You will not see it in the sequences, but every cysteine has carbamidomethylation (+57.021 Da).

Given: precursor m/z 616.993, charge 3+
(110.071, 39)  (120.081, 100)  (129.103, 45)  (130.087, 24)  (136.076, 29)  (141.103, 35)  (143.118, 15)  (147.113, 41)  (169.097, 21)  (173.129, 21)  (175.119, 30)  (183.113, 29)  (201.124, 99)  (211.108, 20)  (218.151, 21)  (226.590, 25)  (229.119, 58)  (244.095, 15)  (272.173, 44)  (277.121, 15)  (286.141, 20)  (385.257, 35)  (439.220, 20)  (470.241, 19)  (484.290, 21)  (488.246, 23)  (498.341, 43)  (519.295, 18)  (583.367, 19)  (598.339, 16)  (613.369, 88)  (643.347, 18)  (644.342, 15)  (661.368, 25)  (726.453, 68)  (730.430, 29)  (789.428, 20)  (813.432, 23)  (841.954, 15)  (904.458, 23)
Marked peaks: [(120.081, "F immonium"), (129.103, "y1-H2O"), (147.113, "y1"), (110.071, "H immonium"), (730.430, "y6"), (661.368, "b6"), (130.087, "y1-NH3"), (904.458, "b8"), (484.290, "y4"), (789.428, "b7"), (583.367, "y5"), (644.342, "y11(2+)")]
Putative peptide: (pyro)-QLLHSVQDSQFVHSIK
Est. probability: 0.99
Competing matches: -
Molecular formula: C83H129N23O25
Backbone bonds with an ion: 8 of 15

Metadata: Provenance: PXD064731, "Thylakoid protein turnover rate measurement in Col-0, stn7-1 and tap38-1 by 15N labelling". The material is from Arabidopsis thaliana. The sample: strain: Col-0; genotype: wild type; treatment: 15N metabolic labelling. The protein sample was treated with trypsin for digestion. Spectra were acquired by HCD fragmentation; the instrument was Orbitrap Exploris 240.